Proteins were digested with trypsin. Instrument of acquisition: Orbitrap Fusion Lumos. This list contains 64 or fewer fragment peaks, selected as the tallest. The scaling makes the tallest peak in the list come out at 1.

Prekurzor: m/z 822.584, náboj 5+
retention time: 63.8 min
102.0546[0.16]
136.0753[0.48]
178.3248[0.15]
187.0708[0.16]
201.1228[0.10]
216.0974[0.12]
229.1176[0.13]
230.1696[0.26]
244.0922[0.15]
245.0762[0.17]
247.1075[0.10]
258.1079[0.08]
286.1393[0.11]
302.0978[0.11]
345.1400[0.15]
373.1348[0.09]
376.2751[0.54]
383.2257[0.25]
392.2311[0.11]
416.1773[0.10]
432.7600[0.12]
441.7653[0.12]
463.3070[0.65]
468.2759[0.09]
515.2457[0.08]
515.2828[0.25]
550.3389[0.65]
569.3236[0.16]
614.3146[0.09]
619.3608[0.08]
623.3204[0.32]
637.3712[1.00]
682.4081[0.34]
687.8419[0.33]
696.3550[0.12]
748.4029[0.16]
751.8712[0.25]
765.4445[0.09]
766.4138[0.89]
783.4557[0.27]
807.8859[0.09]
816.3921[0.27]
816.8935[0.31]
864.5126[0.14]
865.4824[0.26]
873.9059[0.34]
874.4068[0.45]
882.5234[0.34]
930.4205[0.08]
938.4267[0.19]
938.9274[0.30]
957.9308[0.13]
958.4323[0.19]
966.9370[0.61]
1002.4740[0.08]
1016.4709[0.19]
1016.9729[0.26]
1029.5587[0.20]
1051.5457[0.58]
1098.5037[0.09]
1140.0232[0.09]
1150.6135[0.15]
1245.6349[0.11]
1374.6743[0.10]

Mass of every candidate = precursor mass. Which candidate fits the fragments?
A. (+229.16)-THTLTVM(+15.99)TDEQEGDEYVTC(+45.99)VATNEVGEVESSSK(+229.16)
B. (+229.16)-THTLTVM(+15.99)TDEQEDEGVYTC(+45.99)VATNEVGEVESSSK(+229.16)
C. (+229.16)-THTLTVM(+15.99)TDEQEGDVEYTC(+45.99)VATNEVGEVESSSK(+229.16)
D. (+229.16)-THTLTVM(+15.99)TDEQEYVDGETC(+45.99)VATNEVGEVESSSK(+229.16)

B fits best. Series b and y, matched ions: 24 for A, 27 for B, 24 for C and 23 for D.

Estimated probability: 0.99
Explained peaks:
m/z 102.0546: imm. E
m/z 136.0753: imm. Y
m/z 187.0708: internal EG
m/z 201.1228: internal TV
m/z 216.0974: internal TN
m/z 229.1176: internal EV
m/z 230.1696: cleaved tag
m/z 244.0922: internal NE
m/z 245.0762: internal DE
m/z 258.1079: internal EQ
m/z 286.1393: internal EGV
m/z 302.0978: internal DEG
m/z 345.1400: internal TNE
m/z 373.1348: internal DEQ
m/z 376.2751: y1
m/z 383.2257: b5-H2O++
m/z 392.2311: b5++
m/z 416.1773: internal ATNE
m/z 432.7600: b6-H2O++
m/z 441.7653: b6++
m/z 463.3070: y2
m/z 468.2759: b2
m/z 515.2828: b7++
m/z 550.3389: y3
m/z 569.3236: b3
m/z 614.3146: b9-H2O++
m/z 619.3608: y4-H2O
m/z 623.3204: b9++
m/z 637.3712: y4
m/z 682.4081: b4
m/z 687.8419: b10++
m/z 748.4029: y5-H2O
m/z 751.8712: b11++
m/z 765.4445: b5-H2O
m/z 766.4138: y5
m/z 783.4557: b5
m/z 807.8859: b12-NH3++
m/z 816.3921: b12++
m/z 816.8935: b12++ 13C
m/z 864.5126: b6-H2O
m/z 865.4824: y6
m/z 873.9059: b13++
m/z 874.4068: b13++ 13C
m/z 882.5234: b6
m/z 938.4267: b14++
m/z 938.9274: b14++ 13C
m/z 957.9308: b15-H2O++
m/z 958.4323: b15-NH3++
m/z 966.9370: b15++
m/z 1016.4709: b16++
m/z 1016.9729: b16++ 13C
m/z 1029.5587: b7
m/z 1051.5457: y8
m/z 1140.0232: b18-NH3++
m/z 1150.6135: y9
m/z 1245.6349: b9
m/z 1374.6743: b10